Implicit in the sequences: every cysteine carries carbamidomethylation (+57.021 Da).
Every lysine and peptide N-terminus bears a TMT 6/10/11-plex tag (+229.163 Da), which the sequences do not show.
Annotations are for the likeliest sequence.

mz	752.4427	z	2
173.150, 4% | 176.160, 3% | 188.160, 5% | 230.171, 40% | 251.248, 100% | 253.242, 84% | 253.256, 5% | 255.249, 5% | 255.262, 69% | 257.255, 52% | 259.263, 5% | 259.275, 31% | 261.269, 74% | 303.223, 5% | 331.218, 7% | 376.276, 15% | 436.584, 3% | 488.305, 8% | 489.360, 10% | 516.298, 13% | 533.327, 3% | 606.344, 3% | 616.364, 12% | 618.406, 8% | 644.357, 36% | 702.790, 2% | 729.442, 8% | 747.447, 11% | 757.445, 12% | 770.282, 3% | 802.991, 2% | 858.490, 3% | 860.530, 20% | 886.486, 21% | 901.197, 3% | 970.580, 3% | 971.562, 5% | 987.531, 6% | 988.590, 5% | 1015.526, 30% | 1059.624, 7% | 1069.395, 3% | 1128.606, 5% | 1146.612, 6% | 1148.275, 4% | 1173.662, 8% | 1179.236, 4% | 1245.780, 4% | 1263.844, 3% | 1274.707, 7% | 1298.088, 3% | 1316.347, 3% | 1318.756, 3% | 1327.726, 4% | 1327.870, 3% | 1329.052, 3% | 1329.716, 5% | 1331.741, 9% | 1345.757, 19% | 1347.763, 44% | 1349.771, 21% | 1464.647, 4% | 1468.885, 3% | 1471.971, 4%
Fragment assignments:
cleaved tag	230.171
y1	376.276
y2	489.360
y3	618.406
y4-H2O	729.442
y4	747.447
b4	757.445
a5	858.490
b5	886.486
a6	987.531
b6	1015.526
b7	1128.606
Best candidate: IREEEELK
Match probability: 50%
Runners-up: something unlisted, 50%

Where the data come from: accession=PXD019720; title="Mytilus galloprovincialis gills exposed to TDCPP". This one is from Mytilus galloprovincialis. Recorded for this sample: run type: fraction series; material: gills; mixed conditions: control, solvent control (acetone) and TDCPP 10 µg/L at 7 and 28 days; extract: high pH reversed-phase peptide fraction; fraction: fraction 3. Protein cleavage by trypsin. MS used: LTQ Orbitrap Elite.